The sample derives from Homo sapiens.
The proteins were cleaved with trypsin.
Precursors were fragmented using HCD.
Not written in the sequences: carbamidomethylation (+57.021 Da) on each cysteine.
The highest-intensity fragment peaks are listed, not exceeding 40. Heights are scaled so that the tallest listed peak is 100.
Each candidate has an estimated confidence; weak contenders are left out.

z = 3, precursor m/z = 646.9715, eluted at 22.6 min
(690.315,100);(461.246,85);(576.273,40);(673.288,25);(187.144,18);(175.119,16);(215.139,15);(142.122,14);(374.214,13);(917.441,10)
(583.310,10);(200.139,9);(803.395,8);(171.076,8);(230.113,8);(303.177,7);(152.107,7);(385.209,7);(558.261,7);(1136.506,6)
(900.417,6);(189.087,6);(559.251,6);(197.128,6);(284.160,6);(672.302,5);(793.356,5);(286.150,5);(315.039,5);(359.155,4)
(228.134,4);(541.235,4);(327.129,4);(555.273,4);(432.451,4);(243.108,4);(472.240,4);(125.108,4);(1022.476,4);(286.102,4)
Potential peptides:
  LTSTSTSDTQNINN[Deamidated]SAQR, almost certain
Elemental formula: C75H127N25O35 | Theoretical neutral mass: 1937.8926 Da | Precursor mass error: +0.0 ppm | Bond coverage: 10 of 17 | Source protein: Fibroblast growth factor receptor substrate 2 (FRS2, Q8WU20) | Protein's organism: Homo sapiens | Precursor neutral mass: 1937.893 Da
Peak labels:
- 175.119: y1
- 303.177: y2
- 374.214: y3
- 461.246: y4
- 576.273: y5
- 690.315: y6
- 803.395: y7
- 917.441: y8
- 215.139: b2
- 793.356: b8
- 1136.506: b11
- 286.150: y2-NH3
- 558.261: y5-H2O
- 559.251: y5-NH3
- 672.302: y6-H2O
- 673.288: y6-NH3
- 900.417: y8-NH3
- 197.128: b2-H2O
- 284.160: b3-H2O
- 385.209: b4-H2O
- 472.240: b5-H2O
- 187.144: a2
- 171.076: internal-TS-H2O
- 189.087: internal-TS
- 200.139: internal-NI-CO
- 228.134: internal-NI
- 230.113: internal-TQ
- 243.108: internal-QN